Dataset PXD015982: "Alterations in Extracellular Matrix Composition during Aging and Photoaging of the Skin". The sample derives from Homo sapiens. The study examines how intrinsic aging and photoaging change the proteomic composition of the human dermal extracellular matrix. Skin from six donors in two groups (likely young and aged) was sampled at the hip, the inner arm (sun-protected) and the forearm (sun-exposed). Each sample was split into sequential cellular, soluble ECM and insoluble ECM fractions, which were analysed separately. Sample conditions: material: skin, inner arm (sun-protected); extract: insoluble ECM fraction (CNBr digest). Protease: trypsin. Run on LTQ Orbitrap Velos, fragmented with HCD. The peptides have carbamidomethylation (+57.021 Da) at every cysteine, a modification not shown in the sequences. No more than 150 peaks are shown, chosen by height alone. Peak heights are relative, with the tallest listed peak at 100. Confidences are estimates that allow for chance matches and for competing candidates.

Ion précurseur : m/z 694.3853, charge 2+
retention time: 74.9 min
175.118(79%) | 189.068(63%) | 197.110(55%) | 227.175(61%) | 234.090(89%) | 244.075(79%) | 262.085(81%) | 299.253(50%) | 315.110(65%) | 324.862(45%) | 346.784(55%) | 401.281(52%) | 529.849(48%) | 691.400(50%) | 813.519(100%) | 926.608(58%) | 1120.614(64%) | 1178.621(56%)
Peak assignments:
  175.118 y1
  227.175 LL internal
  234.090 a2
  244.075 b2-H2O
  262.085 b2
  315.110 b3-H2O
  401.281 y3
  813.519 y7
  926.608 y8
What it could be:
  CTAELGELLLLR (90%)
Chemical formula: C60H106N16O19S; Calculated monoisotopic mass: 1386.7541 Da; Precursor error: +1.4 ppm; Bond coverage: 5 of 11; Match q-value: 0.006; Species: Homo sapiens